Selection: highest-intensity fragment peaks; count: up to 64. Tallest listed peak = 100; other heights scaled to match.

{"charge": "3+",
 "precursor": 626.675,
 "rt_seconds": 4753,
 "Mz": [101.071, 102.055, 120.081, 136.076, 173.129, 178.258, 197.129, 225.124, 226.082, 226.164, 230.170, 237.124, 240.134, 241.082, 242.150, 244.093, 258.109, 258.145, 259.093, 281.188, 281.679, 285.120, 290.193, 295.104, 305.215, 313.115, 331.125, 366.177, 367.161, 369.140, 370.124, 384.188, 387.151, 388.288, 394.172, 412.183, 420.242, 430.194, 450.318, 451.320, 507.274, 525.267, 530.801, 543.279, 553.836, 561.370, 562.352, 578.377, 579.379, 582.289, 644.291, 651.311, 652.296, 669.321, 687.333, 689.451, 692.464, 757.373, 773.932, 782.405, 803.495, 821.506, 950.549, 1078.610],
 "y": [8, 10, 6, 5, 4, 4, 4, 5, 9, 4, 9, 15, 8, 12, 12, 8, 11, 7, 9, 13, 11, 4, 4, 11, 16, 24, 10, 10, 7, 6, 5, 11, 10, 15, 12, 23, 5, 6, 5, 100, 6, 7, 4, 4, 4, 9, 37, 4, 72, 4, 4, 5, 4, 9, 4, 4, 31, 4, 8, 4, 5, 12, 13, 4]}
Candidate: ENSVLGSIQEELQK[+304.2071] - near certain
Molecular formula: C74[13C]7H137N19[15N]2O29
Monoisotopic mass: 1877.0067 Da
Share of listed intensity explained: 73%
Bond coverage: 11 of 13
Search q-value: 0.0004
Source protein: Inactive ADP-ribosyltransferase ARH2 (Adprhl1, Q8BGK2)
Organism: Mus musculus
Residues the ladder does not order: E1-N2, G6-S7
Peak assignments: immonium Q (101.071), a1 (102.055), b2-H2O (226.082), y1(2+) (226.164), LGS-H2O internal (240.134), EE-H2O internal (241.082), IQ internal (242.150), b2 (244.093), QE internal (258.109), LGS internal (258.145), EE internal (259.093), y2-NH3(2+) (281.679), y2(2+) (290.193), whole tag (305.215), b3-H2O (313.115), b3 (331.125), QEE-H2O internal (369.140), QEE internal (387.151), b4-H2O (412.183), b4 (430.194), y1 (451.320), b5-H2O (525.267), y6-H2O(2+) (530.801), b5 (543.279), y2-H2O (561.370), y2-NH3 (562.352), y2 (579.379), b6-H2O (582.289), b7-H2O (669.321), b7 (687.333), y3 (692.464), b8-H2O (782.405), y4-H2O (803.495), y4 (821.506), y5 (950.549), y6 (1078.610)

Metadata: This sample is of Mus musculus origin. Conditions of this sample: material: heart. Proteolytic enzyme: trypsin. Acquired on Orbitrap Fusion Lumos with HCD.